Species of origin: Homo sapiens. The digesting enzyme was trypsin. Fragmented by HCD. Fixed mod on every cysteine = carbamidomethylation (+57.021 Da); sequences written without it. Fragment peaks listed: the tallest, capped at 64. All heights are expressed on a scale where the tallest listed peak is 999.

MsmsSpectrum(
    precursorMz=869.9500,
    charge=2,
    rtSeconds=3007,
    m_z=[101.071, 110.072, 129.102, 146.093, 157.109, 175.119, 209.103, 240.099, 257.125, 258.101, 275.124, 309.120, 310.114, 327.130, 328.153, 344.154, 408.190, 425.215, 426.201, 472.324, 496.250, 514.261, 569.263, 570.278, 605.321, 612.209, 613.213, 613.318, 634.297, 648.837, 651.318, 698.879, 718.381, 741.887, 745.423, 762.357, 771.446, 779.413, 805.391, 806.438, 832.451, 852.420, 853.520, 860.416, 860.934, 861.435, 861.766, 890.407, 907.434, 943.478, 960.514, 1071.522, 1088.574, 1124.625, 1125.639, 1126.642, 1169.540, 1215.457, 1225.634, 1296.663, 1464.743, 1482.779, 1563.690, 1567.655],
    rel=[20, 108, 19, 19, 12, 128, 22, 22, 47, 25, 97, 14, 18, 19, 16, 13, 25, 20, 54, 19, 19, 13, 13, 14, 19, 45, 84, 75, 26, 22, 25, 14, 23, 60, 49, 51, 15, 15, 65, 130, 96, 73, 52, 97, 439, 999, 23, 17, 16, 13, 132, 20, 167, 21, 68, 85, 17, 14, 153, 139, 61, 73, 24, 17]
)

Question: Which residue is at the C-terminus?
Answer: Arginine [R].

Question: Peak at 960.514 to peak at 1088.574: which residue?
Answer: Here the gap is 128.060, a match for glutamine (Q) with its residue mass of 128.059.

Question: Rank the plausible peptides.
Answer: QQSVAHQQSGSELALR - 99%

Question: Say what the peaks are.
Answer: 101.07 a1, 110.07 immonium H, 157.11 y1-H2O, 175.12 y1, 209.10 int(AH), 240.10 b2-NH3, 257.13 b2, 327.13 b3-NH3, 344.15 b3, 425.22 b4-H2O, 426.20 b4-NH3, 472.32 y4, 496.25 b5-H2O, 514.26 b5, 613.32 y11²⁺, 634.30 b12²⁺, 648.84 y12²⁺, 651.32 b6, 741.89 y14²⁺, 745.42 y7, 762.36 b7-NH3, 832.45 y8, 860.93 parent-H2O²⁺, 861.44 parent-NH3²⁺, 890.41 b8-NH3, 907.43 b8, 943.48 y9-NH3, 960.51 y9, 1088.57 y10, 1225.63 y11, 1296.66 y12, 1464.74 y14-H2O, 1482.78 y14

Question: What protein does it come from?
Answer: Kinesin-like protein KIF20A (KIF20A, O95235), residues 660 to 675.

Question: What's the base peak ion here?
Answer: Ion: parent-NH3²⁺. m/z: 861.435. Corresponds to the whole peptide after loss of ammonia.

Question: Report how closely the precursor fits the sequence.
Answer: The calculated value is m/z 869.9452, and the resulting error is +5.5 ppm.